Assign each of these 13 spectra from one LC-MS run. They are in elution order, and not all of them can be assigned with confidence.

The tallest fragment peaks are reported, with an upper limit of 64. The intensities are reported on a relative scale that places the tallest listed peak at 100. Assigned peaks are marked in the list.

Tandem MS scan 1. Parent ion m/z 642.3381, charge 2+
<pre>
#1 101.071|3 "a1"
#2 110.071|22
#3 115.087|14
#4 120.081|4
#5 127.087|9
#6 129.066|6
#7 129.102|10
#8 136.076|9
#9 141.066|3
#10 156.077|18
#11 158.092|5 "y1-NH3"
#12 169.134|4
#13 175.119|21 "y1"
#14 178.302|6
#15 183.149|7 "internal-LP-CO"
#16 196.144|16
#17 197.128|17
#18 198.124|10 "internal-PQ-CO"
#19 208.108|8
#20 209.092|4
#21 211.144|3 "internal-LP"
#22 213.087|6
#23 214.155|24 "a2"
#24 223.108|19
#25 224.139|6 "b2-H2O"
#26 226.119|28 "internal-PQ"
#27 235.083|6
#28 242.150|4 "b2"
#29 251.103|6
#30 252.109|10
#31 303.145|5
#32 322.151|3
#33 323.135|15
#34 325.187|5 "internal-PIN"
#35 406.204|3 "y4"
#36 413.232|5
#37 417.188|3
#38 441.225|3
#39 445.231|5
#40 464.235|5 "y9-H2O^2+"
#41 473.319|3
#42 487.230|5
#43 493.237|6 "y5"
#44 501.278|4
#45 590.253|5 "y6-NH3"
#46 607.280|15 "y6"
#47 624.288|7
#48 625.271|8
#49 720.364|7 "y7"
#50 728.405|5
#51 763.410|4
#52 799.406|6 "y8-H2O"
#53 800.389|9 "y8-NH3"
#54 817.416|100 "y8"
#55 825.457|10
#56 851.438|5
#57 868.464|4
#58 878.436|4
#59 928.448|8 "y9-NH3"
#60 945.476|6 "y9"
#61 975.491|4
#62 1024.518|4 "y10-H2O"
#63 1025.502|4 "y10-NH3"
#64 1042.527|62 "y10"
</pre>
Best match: QLPQPINSSGSR
Confidence: very strong
Lower-ranked matches: none in contention
Explained intensity: 54%; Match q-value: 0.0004

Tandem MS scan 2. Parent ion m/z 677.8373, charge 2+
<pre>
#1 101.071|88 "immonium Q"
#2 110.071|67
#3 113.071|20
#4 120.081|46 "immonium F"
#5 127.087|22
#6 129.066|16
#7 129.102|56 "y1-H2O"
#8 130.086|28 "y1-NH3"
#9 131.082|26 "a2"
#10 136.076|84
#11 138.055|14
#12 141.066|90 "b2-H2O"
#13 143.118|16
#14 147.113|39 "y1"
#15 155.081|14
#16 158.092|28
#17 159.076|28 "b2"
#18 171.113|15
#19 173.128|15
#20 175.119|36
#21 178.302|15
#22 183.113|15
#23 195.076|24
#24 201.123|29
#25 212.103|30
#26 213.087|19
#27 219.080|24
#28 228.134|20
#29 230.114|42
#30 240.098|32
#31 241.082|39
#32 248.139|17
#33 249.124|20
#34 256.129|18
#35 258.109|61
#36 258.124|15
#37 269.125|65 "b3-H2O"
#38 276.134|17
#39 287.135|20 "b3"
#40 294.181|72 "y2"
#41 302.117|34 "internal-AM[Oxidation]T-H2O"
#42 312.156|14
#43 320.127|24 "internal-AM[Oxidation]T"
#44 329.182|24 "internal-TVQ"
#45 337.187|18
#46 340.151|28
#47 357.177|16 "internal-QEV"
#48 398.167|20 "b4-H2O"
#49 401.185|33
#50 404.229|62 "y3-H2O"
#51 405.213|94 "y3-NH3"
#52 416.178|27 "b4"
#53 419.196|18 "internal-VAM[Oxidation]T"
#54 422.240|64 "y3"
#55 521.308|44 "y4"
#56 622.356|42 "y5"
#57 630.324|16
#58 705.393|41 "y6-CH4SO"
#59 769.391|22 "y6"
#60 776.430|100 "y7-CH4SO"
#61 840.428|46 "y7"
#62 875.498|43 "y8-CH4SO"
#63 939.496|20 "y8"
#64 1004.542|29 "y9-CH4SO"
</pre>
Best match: GTQEVAM[Oxidation]TVQFK
Confidence: very strong
Lower-ranked matches: none in contention
Explained intensity: 60%; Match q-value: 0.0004

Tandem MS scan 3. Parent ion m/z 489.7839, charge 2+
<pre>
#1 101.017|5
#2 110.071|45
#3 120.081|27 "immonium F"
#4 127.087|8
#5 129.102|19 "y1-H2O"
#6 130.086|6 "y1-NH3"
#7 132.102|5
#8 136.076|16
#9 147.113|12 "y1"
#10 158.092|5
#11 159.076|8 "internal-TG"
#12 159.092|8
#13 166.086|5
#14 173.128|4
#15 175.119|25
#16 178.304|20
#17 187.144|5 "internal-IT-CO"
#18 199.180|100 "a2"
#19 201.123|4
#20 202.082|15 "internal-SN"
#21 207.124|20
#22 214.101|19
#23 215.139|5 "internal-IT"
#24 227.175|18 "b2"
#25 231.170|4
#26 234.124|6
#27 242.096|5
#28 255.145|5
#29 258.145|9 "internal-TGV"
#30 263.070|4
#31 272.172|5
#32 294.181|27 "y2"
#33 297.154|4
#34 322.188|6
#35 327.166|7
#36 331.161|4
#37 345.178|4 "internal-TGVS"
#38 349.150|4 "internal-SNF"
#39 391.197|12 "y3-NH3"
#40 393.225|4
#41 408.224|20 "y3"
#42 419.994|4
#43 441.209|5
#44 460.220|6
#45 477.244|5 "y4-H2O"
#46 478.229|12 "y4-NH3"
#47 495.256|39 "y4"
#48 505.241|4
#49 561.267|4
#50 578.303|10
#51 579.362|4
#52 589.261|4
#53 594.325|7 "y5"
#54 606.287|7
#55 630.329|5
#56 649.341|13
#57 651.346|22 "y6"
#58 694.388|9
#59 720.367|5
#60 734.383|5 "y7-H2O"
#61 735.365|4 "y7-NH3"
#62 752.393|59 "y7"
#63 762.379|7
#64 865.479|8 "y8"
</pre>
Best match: IITGVSNFK
Confidence: very strong
Lower-ranked matches: none in contention
Explained intensity: 58%; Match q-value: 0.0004

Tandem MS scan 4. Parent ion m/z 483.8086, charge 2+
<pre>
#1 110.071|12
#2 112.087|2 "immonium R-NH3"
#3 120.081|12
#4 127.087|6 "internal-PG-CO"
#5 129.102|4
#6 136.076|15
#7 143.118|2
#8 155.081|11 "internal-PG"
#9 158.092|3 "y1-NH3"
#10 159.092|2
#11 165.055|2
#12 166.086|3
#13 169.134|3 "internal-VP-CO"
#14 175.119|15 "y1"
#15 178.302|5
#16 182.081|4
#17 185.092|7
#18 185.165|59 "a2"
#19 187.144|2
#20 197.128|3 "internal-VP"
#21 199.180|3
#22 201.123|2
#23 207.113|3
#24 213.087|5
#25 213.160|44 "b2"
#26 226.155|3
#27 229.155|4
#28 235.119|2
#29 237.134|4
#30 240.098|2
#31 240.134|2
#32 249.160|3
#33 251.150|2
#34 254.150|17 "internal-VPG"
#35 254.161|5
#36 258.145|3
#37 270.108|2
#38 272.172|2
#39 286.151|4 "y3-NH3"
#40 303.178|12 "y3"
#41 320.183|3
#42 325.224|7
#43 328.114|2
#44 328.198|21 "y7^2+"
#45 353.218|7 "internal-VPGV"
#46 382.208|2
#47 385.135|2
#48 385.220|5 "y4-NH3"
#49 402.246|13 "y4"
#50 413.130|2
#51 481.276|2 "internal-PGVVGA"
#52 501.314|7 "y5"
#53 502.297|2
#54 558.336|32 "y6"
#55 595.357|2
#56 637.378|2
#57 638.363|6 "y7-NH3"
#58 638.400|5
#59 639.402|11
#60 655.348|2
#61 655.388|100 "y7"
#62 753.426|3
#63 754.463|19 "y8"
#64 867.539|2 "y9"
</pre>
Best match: VIVPGVVGAR
Confidence: very strong
Lower-ranked matches: none in contention
Explained intensity: 71%; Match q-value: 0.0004

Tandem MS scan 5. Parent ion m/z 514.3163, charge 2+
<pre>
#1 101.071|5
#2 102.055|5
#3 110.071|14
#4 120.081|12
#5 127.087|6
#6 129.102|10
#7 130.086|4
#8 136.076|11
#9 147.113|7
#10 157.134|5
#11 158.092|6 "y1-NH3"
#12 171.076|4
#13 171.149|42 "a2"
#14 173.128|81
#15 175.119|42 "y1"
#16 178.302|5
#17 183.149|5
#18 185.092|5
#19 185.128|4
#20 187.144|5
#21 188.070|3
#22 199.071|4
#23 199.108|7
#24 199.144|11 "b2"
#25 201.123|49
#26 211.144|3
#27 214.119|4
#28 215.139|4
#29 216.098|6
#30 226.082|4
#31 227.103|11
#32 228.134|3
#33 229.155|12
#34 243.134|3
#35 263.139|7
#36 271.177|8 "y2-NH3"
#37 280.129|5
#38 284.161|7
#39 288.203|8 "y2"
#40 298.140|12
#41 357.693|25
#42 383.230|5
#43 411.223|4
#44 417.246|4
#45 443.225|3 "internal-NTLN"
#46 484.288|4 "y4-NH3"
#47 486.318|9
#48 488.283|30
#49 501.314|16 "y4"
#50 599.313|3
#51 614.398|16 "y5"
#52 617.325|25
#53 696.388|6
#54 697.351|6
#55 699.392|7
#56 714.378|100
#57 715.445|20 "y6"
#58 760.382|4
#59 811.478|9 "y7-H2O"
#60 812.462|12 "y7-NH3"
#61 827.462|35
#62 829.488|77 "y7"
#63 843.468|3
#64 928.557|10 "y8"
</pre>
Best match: VVNTLNVLR
Confidence: very strong
Lower-ranked matches: none in contention
Explained intensity: 32%; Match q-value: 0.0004

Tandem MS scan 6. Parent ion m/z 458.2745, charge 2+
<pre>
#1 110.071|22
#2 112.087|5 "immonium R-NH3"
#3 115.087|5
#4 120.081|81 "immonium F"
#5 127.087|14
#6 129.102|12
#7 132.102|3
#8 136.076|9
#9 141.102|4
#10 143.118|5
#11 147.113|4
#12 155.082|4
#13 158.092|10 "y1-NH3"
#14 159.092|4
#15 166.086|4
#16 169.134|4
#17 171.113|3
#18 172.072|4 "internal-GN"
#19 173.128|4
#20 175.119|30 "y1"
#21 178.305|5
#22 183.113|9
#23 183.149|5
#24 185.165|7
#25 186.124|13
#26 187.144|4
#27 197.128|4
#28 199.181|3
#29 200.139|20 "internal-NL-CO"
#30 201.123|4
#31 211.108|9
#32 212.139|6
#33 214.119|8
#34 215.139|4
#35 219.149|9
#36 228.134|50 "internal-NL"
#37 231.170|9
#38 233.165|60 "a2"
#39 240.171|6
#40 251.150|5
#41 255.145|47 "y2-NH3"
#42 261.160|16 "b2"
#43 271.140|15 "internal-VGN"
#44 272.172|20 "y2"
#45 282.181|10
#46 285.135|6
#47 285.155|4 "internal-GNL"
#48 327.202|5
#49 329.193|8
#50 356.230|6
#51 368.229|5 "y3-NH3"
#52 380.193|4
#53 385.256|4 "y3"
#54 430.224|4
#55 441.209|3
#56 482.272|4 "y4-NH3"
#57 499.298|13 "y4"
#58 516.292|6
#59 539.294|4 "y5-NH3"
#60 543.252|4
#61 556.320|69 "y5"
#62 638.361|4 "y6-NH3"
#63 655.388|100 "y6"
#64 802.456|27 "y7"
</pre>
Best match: LFVGNLPR
Confidence: very strong
Lower-ranked matches: none in contention
Explained intensity: 69%; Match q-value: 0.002

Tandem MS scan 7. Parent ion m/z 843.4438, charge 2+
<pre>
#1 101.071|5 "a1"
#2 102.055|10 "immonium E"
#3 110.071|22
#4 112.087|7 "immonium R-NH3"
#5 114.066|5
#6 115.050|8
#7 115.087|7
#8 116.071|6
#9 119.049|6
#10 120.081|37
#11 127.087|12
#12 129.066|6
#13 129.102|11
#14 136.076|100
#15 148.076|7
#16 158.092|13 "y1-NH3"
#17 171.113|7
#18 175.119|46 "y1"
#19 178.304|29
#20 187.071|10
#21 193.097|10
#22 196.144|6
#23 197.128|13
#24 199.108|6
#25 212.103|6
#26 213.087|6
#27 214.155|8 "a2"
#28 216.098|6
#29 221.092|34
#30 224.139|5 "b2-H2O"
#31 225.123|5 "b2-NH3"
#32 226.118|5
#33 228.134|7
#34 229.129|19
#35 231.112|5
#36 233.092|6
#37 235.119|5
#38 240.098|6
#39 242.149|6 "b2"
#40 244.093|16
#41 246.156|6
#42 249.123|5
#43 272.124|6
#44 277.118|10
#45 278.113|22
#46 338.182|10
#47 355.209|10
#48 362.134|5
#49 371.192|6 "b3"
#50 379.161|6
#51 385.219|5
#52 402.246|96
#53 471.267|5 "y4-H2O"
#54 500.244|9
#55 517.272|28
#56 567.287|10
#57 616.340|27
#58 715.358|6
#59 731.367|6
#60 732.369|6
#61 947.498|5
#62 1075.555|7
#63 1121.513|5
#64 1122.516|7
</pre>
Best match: QLEQIQLNTENISR
Confidence: weak
Lower-ranked matches: none in contention

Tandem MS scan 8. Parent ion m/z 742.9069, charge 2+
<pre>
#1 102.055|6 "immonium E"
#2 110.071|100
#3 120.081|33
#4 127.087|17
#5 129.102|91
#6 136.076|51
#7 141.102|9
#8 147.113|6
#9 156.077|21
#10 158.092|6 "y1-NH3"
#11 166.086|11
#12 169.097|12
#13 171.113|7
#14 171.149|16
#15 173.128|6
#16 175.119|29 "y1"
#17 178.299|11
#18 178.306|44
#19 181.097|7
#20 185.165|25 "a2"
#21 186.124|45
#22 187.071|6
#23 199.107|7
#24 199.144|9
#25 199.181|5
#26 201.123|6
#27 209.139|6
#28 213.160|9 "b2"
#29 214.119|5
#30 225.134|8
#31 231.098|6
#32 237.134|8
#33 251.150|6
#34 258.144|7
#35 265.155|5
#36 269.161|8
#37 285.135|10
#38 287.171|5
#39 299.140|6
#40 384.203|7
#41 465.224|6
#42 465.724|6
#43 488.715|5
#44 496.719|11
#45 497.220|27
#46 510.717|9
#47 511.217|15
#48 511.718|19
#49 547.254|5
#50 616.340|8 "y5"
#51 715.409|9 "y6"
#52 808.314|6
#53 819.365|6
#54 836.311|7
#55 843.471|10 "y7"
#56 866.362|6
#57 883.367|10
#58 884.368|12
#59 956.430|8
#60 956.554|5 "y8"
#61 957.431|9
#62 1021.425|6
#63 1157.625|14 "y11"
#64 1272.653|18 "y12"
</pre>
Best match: IVDGGSLQVVNVER
Confidence: strong
Lower-ranked matches: none in contention
Explained intensity: 15%; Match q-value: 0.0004

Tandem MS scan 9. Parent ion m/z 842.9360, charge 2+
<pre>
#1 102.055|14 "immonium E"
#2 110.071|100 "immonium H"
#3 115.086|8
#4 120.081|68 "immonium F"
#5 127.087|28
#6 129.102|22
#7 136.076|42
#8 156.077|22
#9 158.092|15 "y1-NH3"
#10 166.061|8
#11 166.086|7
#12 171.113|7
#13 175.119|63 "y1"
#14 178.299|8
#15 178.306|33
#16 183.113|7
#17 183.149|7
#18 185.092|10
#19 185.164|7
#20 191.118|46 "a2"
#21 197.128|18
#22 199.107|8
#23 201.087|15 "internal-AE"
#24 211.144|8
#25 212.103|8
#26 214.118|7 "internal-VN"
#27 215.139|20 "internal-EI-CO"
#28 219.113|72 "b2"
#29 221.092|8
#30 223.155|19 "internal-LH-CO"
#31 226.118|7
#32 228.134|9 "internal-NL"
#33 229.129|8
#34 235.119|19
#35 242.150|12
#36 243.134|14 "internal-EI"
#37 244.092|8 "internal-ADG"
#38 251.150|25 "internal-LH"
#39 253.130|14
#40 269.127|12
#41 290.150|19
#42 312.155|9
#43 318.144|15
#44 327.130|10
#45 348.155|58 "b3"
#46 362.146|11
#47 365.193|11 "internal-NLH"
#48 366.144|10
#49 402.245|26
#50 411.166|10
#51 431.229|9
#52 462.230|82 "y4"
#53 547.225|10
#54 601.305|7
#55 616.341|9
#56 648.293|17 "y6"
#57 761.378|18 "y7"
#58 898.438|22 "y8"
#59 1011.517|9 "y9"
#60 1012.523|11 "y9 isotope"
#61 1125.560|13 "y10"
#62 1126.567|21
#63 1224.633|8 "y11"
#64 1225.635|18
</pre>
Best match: FAEIVNLHLADGTER
Confidence: very strong
Lower-ranked matches: none in contention
Explained intensity: 59%; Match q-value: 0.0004

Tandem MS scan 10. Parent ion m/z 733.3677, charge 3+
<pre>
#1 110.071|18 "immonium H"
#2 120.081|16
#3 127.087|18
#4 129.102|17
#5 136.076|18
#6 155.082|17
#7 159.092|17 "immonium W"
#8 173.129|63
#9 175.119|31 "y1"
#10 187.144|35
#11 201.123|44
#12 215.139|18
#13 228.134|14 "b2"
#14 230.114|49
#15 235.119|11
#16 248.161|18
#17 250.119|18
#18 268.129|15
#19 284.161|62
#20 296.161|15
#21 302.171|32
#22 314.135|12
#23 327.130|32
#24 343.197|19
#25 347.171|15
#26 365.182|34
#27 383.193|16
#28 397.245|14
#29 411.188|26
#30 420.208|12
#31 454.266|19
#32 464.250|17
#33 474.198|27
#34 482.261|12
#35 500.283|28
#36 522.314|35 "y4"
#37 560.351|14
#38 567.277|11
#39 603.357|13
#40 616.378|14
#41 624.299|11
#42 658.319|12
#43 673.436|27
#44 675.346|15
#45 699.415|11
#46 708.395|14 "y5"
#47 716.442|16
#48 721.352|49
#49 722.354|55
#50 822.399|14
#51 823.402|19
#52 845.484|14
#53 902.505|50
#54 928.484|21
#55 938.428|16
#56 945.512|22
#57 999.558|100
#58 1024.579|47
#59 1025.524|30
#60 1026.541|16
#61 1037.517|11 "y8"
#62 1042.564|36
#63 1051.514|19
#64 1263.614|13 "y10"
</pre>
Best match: LNPPTDPLSPEAEEWPHIR
Confidence: strong
Lower-ranked matches: none in contention
Explained intensity: 10%; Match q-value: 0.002

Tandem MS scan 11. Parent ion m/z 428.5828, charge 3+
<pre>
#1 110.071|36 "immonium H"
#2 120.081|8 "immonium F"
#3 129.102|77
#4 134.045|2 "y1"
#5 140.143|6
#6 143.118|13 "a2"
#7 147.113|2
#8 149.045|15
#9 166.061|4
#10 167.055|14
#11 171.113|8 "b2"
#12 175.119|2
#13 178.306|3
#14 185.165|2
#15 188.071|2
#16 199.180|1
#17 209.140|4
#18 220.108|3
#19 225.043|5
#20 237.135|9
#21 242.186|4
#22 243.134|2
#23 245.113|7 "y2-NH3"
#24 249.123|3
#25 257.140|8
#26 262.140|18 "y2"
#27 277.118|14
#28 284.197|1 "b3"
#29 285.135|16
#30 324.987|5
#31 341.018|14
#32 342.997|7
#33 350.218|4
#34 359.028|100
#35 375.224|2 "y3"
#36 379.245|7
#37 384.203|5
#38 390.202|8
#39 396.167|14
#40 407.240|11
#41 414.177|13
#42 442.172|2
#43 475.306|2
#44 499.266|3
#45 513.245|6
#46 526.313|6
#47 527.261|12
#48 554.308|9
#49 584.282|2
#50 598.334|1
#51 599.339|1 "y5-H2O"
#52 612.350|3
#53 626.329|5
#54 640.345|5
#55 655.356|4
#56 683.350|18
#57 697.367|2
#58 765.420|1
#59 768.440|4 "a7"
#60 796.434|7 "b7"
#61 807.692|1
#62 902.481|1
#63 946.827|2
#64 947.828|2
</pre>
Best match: LGLVHFELLKD
Confidence: very strong
Lower-ranked matches: none in contention
Explained intensity: 19%; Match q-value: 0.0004

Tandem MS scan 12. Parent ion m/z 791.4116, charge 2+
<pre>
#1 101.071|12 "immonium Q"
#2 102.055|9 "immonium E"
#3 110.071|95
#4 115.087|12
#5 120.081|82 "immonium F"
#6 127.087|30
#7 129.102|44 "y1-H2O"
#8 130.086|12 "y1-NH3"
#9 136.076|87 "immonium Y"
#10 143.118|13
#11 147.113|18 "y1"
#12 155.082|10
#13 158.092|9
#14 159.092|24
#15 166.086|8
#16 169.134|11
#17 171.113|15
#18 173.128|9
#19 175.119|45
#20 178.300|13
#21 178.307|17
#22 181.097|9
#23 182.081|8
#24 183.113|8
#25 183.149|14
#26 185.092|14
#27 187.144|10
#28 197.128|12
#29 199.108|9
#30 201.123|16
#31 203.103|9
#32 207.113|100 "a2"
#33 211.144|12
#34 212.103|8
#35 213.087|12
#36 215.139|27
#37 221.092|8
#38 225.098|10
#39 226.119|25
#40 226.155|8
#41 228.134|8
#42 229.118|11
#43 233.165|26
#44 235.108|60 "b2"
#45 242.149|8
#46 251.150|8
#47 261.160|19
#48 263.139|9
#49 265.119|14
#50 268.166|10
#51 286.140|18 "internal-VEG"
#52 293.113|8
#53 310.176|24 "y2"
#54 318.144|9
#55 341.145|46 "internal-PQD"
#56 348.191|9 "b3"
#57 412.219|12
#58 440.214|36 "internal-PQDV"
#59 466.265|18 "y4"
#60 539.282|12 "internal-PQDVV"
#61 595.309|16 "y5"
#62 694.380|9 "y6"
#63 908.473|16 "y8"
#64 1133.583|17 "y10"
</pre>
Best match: SFLTPQDVVEGVYK
Confidence: very strong
Lower-ranked matches: none in contention
Explained intensity: 49%; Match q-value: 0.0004

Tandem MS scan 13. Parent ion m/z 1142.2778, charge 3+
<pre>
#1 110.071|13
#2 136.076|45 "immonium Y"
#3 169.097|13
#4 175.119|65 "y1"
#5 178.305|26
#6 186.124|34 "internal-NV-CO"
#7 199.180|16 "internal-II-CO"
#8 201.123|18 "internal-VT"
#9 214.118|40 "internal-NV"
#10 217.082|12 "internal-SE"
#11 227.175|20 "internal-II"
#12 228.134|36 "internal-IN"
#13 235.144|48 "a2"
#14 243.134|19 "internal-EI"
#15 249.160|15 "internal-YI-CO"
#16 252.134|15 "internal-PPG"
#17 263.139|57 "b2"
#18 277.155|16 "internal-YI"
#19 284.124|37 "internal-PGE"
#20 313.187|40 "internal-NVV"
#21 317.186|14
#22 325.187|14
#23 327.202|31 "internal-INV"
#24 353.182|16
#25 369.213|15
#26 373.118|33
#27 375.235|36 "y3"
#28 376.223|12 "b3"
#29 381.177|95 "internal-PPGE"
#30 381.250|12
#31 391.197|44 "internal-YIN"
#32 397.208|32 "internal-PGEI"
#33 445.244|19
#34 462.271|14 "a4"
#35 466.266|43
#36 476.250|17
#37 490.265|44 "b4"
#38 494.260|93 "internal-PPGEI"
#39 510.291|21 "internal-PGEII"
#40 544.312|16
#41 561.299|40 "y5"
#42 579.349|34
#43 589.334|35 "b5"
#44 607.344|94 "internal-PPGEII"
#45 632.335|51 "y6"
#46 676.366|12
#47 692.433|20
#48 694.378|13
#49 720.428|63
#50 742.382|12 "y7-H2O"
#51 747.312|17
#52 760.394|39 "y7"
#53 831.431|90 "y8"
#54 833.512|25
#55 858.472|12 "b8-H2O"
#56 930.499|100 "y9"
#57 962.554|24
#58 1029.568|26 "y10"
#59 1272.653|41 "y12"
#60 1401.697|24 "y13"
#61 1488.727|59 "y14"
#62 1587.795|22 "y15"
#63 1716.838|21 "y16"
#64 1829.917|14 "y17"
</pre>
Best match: VYINVVTSPPGEIIIIEVSEENVVAQAGETVR
Confidence: very strong
Lower-ranked matches: none in contention
Explained intensity: 78%; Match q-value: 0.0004

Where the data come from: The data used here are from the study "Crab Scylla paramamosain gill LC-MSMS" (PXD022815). The sample was sourced from Scylla paramamosain. Proteolysis was carried out with trypsin. MS2 spectra: HCD, acquired on Orbitrap Fusion Lumos.